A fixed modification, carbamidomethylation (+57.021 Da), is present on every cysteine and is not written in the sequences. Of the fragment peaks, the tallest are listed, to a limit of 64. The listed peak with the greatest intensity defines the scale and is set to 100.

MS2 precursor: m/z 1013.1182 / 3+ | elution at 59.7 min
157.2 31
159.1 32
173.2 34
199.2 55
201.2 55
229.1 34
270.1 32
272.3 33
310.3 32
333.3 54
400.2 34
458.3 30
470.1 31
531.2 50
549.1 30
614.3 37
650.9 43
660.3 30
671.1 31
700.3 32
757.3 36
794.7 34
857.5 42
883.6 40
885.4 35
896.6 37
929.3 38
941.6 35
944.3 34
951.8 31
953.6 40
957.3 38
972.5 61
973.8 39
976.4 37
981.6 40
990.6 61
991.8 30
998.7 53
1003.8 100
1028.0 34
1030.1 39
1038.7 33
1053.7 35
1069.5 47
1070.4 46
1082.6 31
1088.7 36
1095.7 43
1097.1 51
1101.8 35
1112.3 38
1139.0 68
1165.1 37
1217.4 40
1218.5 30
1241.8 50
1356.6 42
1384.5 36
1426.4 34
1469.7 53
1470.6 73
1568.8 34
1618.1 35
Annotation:
y(3) +ADK 333.3
y(11) 1241.8
y(12)+++ +M 458.3
b(6) 700.3
b(7) +G 757.3
b(19)++ 1028.0
y(13) or b(14) 1469.7
y(14) or b(15) 1568.8
Peptide call: VPN(+0.98)DCLGEALINGDVPMEEATDFSEADK, probability 0.60; else VPNDCLGEALINGDVPMEEATDFSEADK isolated at M+1, probability 0.10; else VPNDCLGEALIN(+0.98)GDVPMEEATDFSEADK, probability 0.10
Protein match: Serine/threonine-protein kinase D2 (PRKD2, Q9BZL6)
Residues: 310-337

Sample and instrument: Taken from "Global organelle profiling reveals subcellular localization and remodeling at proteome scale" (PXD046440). Species in the dataset: Homo sapiens and Human coronavirus OC43. Recorded for this sample: strain: HEK293; material: cells. Peptides were produced with trypsin as the protease. Setup: Orbitrap Fusion Lumos, HCD. Expect fragment mass errors of up to 0.5 m/z.